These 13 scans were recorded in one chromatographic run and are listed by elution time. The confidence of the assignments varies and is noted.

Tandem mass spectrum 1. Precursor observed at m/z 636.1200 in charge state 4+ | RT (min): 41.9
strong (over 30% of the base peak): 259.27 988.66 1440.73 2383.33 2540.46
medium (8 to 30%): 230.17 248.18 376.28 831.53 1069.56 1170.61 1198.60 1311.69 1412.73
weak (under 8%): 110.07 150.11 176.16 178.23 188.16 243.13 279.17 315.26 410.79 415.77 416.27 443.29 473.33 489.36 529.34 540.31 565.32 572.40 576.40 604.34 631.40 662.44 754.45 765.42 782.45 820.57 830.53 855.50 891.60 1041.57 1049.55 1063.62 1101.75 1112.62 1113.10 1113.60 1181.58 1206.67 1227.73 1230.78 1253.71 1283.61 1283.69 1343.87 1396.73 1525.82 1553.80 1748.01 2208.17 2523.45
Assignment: unknown

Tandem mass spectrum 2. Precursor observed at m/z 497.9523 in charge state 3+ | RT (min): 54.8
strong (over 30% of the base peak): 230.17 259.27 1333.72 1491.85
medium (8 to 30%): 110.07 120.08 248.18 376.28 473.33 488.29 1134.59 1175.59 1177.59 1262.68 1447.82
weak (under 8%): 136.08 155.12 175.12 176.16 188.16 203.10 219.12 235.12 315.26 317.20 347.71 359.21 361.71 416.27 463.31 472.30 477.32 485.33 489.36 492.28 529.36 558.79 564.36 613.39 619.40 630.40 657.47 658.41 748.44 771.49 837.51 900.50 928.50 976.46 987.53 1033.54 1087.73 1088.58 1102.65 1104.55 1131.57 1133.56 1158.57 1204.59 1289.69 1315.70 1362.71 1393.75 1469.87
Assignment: [TMT6plex]-SVITFESTK[TMT6plex], carrying a sodium ion in place of a proton (+21.982 Da) at an undetermined site
Confidence in the match: low
Annotation:
y1	376.28
y2	477.32
y3	564.36
b1	317.20
b2	416.27
b3	529.36
b4	630.40
b6	928.50
a6	900.50
precursor	1491.85
immonium F	120.08
whole tag	230.17

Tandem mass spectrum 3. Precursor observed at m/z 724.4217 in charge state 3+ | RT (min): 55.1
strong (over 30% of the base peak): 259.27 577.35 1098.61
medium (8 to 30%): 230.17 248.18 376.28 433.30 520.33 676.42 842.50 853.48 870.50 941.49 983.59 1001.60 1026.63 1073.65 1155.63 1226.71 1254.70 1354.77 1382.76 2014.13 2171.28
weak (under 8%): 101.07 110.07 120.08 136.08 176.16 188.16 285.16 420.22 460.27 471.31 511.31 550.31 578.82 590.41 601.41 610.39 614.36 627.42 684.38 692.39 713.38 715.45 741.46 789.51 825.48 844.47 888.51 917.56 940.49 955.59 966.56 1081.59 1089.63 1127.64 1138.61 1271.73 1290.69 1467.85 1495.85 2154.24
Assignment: [TMT6plex]-AGLRNEIN[Deamidated]GVQLVGSGK[TMT6plex]
Confidence in the match: very high
Molecular formula: C88[13C]8H165N25[15N]2O29
Explained intensity: 59%
Residues the ladder does not order: A1-L3
Annotation:
y1	376.28
y2	433.30
y3	520.33
y4	577.35
y5	676.42
y6	789.51
y7	917.56
y9	1073.65
b3	471.31
b4	627.42
b5	741.46
b6	870.50
b7	983.59
b8	1098.61
b9	1155.63
b10	1254.70
b11	1382.76
b12	1495.85
b4-NH3	610.39
b6-NH3	853.48
b7-NH3	966.56
b8-NH3	1081.59
b9-NH3	1138.61
a6	842.50
a7	955.59
a9	1127.64
a10	1226.71
a11	1354.77
a12	1467.85
internal GVQ	285.16
immonium Q	101.07
whole tag	230.17

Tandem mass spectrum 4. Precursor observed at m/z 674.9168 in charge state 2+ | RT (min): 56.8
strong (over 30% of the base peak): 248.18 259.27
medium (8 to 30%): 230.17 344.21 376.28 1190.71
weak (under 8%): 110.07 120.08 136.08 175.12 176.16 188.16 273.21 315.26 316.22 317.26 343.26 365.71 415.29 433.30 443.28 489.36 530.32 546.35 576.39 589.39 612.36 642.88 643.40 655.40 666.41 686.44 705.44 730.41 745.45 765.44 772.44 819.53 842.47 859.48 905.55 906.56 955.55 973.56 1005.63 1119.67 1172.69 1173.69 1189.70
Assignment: [TMT6plex]-NVSLESLK[TMT6plex] isolated at M+1
Confidence in the match: very high
Molecular formula: C54[13C]8H108N12[15N]2O18
Explained intensity: 30%
Residues the ladder does not order: none
Annotation:
y1	376.28
y2	489.36
y3	576.39
y4	705.44
y6	905.55
b1	344.21
b2	443.28
b3	530.32
b4	643.40
b5	772.44
b6	859.48
a1	316.22
a2	415.29
whole tag	230.17
y6+i	906.56

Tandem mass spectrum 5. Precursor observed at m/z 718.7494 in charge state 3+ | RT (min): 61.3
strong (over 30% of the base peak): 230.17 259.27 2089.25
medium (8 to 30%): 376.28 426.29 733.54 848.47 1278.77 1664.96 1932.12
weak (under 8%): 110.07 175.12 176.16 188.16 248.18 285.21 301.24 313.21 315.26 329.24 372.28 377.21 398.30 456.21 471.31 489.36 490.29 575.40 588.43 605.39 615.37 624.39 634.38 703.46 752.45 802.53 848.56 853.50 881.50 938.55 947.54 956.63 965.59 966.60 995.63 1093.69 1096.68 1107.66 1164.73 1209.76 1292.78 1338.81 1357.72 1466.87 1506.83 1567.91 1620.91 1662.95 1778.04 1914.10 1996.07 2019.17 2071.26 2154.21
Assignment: [TMT6plex]-M[Oxidation]LPTQEITFN[Deamidated]K[TMT6plex]K[TMT6plex]
Confidence in the match: very high
Molecular formula: C89[13C]12H167N18[15N]3O27S
Explained intensity: 31%
Residues the ladder does not order: none
Annotation:
y1	376.28
y2	733.54
y3	848.56
y4	995.63
y5	1096.68
y6	1209.76
y6(2+)	605.39
y7	1338.81
y8	1466.87
y9	1567.91
y10	1664.96
y11	1778.04
b1	377.21
b2	490.29
b2-CH4SO	426.29
b4-CH4SO	624.39
b5-CH4SO	752.45
b6-CH4SO	881.50
b10-CH4SO	1357.72
internal PTQE	456.21
whole tag	230.17

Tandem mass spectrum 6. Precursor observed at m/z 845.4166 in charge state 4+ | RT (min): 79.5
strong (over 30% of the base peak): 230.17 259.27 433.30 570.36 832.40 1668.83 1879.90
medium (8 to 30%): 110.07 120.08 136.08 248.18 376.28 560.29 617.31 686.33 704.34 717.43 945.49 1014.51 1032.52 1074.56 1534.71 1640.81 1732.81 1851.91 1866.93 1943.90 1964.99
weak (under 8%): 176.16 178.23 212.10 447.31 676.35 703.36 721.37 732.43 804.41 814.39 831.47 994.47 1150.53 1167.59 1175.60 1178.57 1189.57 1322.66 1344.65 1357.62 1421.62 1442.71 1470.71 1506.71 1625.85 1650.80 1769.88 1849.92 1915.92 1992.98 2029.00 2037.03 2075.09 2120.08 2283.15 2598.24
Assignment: unassigned

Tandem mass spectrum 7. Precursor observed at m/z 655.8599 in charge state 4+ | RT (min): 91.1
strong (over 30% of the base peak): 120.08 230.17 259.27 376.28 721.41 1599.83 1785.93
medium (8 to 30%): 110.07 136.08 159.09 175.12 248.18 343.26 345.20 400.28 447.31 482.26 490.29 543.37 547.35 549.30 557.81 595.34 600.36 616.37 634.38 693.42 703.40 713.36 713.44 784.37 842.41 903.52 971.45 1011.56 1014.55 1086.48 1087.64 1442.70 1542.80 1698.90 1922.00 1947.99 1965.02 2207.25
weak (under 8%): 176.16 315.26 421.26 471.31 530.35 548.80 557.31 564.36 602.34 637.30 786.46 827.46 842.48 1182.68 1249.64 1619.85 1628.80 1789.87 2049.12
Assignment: [TMT6plex]-GLFSSISVGVK[TMT6plex]DEEYEFVR isolated at M+1
Confidence in the match: high
Molecular formula: C114[13C]8H189N25[15N]2O36
Explained intensity: 46%
Residues the ladder does not order: G1-L2, V10-K11, Y15-E16, F17-V18
Annotation:
y1	175.12
y3	421.26
y5	713.36
y6	842.41
y7	971.45
y8	1086.48
y10	1542.80
y11	1599.83
y12	1698.90
y13	1785.93
b2	400.28
b3	547.35
b4	634.38
b5	721.41
b4-H2O	616.37
b5-H2O	703.40
b7-H2O	903.52
a5	693.42
internal K[TMT6plex]DE	602.34
immonium F	120.08
immonium Y	136.08
whole tag	230.17

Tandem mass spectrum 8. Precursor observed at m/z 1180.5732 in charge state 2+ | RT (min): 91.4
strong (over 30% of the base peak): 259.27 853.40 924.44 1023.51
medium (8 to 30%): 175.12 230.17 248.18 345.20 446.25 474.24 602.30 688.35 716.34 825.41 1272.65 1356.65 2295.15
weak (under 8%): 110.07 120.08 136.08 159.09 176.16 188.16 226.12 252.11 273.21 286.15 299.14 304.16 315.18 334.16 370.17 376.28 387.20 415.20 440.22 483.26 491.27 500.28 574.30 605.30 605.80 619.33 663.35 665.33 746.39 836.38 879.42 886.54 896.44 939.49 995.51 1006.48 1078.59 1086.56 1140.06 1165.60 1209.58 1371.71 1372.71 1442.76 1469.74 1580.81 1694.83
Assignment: [TMT6plex]-DEQNHAVWFLYYLM[Oxidation]ER isolated at M+1
Confidence in the match: very high
Molecular formula: C106[13C]4H156N25[15N]O30S
Explained intensity: 69%
Residues the ladder does not order: Y11-M14
Annotation:
y1	175.12
y2	304.16
b1	345.20
b2	474.24
b3	602.30
b4	716.34
b5	853.40
b6	924.44
b7	1023.51
b8	1209.58
b8(2+)	605.30
b9	1356.65
b10	1469.74
y2-H2O	286.15
y3-CH4SO	387.20
y4-CH4SO	500.28
y5-CH4SO	663.35
y7-CH4SO	939.49
y8-CH4SO	1086.56
y9-CH4SO	1272.65
y10-CH4SO	1371.71
y11-CH4SO	1442.76
b5-NH3	836.38
b7-NH3	1006.48
a2	446.25
a3	574.30
a4	688.35
a5	825.41
a6	896.44
a7	995.51
internal NH	252.11
internal WF	334.16
internal LYY	440.22
immonium H	110.07
immonium F	120.08
immonium Y	136.08
immonium W	159.09
whole tag	230.17
b8(2+)+i	605.80
y10-CH4SO+i	1372.71

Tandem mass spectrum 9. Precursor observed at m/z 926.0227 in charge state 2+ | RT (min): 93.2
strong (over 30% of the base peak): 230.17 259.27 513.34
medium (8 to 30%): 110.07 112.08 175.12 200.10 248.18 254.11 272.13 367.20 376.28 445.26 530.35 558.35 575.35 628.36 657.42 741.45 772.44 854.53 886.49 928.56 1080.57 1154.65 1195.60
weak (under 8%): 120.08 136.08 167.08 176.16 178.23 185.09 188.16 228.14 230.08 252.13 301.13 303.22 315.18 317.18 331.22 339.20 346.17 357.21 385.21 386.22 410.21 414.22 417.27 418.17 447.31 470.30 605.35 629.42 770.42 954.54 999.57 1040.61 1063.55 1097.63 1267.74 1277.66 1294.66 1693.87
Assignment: [TMT6plex]-TNLVN[Deamidated]NIYNLVSTR
Confidence in the match: very low
Other possibilities: [TMT6plex]-TNLVNN[Deamidated]IYNLVSTR (very low)
Annotation, taking the likeliest candidate:
y1	175.12
y5	575.35
b1	331.22
b2	445.26
b3	558.35
b4	657.42
b5	772.44
b6	886.49
b7	999.57
y3-NH3	346.17
a1	303.22
a2	417.27
a3	530.35
a4	629.42
immonium Y	136.08
whole tag	230.17

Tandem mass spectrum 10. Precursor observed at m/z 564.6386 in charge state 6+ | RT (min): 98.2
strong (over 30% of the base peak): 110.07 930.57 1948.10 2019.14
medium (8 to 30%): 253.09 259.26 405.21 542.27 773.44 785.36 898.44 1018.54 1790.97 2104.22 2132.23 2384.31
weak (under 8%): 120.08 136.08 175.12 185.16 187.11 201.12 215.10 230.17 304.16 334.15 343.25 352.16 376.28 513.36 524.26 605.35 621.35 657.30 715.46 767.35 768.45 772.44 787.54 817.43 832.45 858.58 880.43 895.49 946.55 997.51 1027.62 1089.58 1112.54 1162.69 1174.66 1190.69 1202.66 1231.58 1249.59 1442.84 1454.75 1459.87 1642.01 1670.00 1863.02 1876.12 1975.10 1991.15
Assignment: [TMT6plex]-EK[TMT6plex]VDPYLRPLYDALHDVLGADHTER isolated at M+2
Confidence in the match: very high
Molecular formula: C146[13C]8H240N38[15N]2O45
Explained intensity: 75%
Residues the ladder does not order: E1-D4, L7-R8, P9-L10, Y11-D12, G19-A20
Annotation:
y1	175.12
y2	304.16
y3	405.21
y4	542.27
y5	657.30
y7	785.36
y8	898.44
y9	997.51
y10	1112.54
y11	1249.59
b4	930.57
b5	1027.62
b6	1190.69
b8	1459.87
b10	1670.00
b12	1948.10
b13	2019.14
b14	2132.23
b16	2384.31
y4-H2O	524.26
y7-H2O	767.35
y8-H2O	880.43
y11-H2O	1231.58
b8-NH3	1442.84
a3	787.54
a6	1162.69
a10	1642.01
a13	1991.15
a14	2104.22
internal VD-CO	187.11
internal VD	215.10
internal HD	253.09
internal HDV	352.16
immonium H	110.07
immonium Y	136.08
whole tag	230.17

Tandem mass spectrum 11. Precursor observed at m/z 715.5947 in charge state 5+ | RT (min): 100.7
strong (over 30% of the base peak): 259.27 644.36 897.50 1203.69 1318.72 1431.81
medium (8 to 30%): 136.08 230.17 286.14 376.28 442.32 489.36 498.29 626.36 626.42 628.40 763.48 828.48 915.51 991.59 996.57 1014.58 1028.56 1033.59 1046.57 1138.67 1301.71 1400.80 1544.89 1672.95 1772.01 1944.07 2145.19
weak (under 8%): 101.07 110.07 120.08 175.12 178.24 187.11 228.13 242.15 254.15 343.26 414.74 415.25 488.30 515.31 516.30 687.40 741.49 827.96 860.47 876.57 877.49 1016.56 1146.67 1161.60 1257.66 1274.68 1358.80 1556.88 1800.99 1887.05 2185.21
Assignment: [TMT6plex]-GQTQALSVC[Carbamidomethyl]TLGALGDVQILDGLGVEESK[TMT6plex]R isolated at M+1
Confidence in the match: very high
Molecular formula: C147[13C]8H264N40[15N]2O51S
Explained intensity: 64%
Residues the ladder does not order: G1-Q2, A5-L6, C9-L11, G12-L14, G24-V25, E26-K29
Annotation:
y1	175.12
y5	877.49
y7	1033.59
y8	1146.67
y9	1203.69
y10	1318.72
y11	1431.81
y12	1544.89
y13	1672.95
y14	1772.01
y15	1887.05
y16	1944.07
y19	2185.21
b2	415.25
b3	516.30
b4	644.36
b6	828.48
b7	915.51
b8	1014.58
y5-NH3	860.47
y7-NH3	1016.56
y13-H2O(2+)	827.96
b3-H2O	498.29
b7-H2O	897.50
b8-H2O	996.57
b10-H2O	1257.66
a3	488.30
internal SV	187.11
internal VQ	228.13
internal QI	242.15
internal LGD	286.14
immonium Q	101.07
whole tag	230.17

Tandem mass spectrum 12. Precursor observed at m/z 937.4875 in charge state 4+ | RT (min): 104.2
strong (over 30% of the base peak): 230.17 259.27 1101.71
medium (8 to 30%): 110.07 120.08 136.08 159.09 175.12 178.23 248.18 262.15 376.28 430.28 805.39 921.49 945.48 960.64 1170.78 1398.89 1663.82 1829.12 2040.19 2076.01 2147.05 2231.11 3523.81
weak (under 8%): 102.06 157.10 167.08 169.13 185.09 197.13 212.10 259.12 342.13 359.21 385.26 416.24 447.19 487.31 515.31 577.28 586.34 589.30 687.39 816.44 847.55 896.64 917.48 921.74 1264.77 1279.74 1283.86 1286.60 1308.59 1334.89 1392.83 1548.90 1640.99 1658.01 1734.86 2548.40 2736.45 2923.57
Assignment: [TMT6plex]-K[TMT6plex]M[Oxidation]IIPLLDTTGVWDDETFNVMLNAYESR isolated at M+1
Confidence in the match: high
Molecular formula: C162[13C]8H267N37[15N]2O51S2
Explained intensity: 32%
Residues the ladder does not order: K1-I3, P5-L6, T9-G11, V12-E26
Annotation:
y1	175.12
y2	262.15
b3	847.55
b4	960.64
b6	1170.78
b7	1283.86
b8	1398.89
b11	1658.01
b4-CH4SO	896.64
b8-CH4SO	1334.89
b11-NH3	1640.99
b14-H2O	2040.19
immonium E	102.06
immonium F	120.08
immonium Y	136.08
immonium W	159.09
whole tag	230.17

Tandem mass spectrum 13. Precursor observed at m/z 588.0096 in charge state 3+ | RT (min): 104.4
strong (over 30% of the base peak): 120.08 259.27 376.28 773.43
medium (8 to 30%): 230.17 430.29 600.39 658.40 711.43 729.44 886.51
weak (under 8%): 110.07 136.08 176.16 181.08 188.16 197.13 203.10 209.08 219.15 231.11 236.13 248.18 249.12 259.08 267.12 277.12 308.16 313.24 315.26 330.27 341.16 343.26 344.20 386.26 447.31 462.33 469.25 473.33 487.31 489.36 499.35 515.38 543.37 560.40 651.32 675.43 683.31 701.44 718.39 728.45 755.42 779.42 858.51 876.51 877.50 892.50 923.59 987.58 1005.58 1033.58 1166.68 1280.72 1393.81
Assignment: [TMT6plex]-LSLDDLFEQ[Ammonia-loss]IK[TMT6plex]
Confidence in the match: moderate
Annotation:
y1	376.28
y2	489.36
y3	600.39
y4	729.44
y5	876.51
b1	343.26
b2	430.29
b3	543.37
b4	658.40
b5	773.43
b6	886.51
b7	1033.58
y4-H2O	711.43
b5-H2O	755.42
a1	315.26
a3	515.38
a6	858.51
a7	1005.58
internal FE-CO	249.12
internal FE	277.12
immonium F	120.08
whole tag	230.17

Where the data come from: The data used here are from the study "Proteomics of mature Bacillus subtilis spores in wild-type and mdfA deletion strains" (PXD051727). Source organism: Bacillus subtilis PY79. Spores lysed in 8 M urea, reduced with TCEP, alkylated with chloroacetamide, digested with LysC and trypsin, C18 desalted, TMT10plex labelled, high-pH reversed-phase fractionated into 8 fractions; nano-UPLC C18 with Orbitrap Fusion Lumos HCD data-dependent acquisition. Recorded for this sample: strain: PY79; material: mature spores; extract: high pH reversed-phase peptide fraction; fraction: 5. Digestion protease: trypsin.